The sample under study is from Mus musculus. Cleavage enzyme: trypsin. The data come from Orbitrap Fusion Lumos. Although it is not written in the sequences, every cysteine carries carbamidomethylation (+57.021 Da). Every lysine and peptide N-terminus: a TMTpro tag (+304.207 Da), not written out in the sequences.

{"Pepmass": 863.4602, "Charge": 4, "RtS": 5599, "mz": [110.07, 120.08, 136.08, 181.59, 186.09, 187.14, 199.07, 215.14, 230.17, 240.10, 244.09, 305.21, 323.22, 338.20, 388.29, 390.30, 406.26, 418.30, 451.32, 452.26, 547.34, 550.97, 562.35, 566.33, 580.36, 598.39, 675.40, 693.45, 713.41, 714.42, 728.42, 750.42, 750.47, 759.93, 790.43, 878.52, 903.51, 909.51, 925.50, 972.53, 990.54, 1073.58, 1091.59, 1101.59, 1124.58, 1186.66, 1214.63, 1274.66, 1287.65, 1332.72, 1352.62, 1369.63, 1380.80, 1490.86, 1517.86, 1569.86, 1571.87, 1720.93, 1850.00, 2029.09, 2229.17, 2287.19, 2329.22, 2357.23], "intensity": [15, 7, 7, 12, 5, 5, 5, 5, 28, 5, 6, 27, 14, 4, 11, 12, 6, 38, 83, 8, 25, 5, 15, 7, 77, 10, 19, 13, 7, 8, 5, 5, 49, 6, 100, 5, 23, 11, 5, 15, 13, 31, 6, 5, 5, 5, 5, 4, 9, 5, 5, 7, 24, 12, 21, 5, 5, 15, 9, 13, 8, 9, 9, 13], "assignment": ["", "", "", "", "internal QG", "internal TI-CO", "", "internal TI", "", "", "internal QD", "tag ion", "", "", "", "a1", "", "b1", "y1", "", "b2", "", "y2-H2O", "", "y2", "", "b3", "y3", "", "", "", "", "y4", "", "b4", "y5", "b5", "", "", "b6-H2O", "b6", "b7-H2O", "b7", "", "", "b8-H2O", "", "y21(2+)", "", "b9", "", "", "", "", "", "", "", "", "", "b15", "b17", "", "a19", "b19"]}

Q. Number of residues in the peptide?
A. The peptide has 26 residues.

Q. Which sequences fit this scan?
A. LEQDLSTIQSIQRPDAEGASEQGLEK [0.99]

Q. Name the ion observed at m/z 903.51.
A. The peak at m/z 903.51 belongs to b5, i.e. the first 5 residues (LEQDL), charge 1+.

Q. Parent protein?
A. Protein CASP (Cux1, P70403), residues 445 to 470.

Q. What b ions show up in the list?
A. b1, b2, b3, b4, b5, b6, b7, b9, b15, b17 and b19.